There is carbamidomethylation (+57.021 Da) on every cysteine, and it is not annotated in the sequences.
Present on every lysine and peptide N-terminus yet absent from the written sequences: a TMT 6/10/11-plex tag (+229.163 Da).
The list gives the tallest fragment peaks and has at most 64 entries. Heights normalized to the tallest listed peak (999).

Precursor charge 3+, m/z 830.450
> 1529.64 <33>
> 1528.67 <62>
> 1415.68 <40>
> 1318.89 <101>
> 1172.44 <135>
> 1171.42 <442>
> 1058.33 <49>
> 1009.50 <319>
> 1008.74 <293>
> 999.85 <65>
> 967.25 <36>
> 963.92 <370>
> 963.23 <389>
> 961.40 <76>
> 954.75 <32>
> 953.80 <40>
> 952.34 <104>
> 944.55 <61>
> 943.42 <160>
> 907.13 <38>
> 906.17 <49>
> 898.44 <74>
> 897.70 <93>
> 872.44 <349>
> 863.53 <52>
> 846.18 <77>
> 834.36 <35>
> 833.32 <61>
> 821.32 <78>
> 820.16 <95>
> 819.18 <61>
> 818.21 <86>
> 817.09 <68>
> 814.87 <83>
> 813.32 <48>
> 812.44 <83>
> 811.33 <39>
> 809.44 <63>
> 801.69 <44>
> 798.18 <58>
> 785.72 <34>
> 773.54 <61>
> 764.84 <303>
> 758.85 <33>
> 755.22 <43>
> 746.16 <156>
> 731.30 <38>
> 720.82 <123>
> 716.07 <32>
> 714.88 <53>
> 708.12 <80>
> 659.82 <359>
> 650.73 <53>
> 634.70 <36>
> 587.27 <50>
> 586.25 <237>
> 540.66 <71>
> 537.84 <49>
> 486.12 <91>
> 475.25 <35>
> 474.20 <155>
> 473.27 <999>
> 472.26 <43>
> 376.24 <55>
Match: LAYFSSCIPFLQSCLPK
Certainty: high
Modifications: only the fixed ones
Elemental formula: C110[13C]8H183N23[15N]2O29S2
Theoretical neutral mass: 2488.3264 Da
Intensity explained: 61%
Fragment assignments:
376.24 y1
473.27 y2
474.20 y2+i
537.84 y7²⁺
586.25 y3
587.27 y3+i
634.70 b9²⁺
659.82 y9²⁺
708.12 b10²⁺
746.16 y4
764.84 b11²⁺
811.33 b5
833.32 y5
834.36 y5+i
872.44 b13²⁺
898.44 b6
943.42 y6-H2O or b14-H2O²⁺
952.34 b14²⁺
961.40 y6
999.85 b15-H2O²⁺
1009.50 b15²⁺
1058.33 b7
1171.42 b8
1172.44 b8+i
1318.89 y9
1415.68 b10
1528.67 b11
1529.64 b11+i

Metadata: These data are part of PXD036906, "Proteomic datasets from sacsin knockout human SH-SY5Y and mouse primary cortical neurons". The specimen is from Mus musculus. The protein sample was treated with trypsin for digestion. Precursor fragmentation: CID. Fragment masses are of low resolution, good to about 0.5 m/z.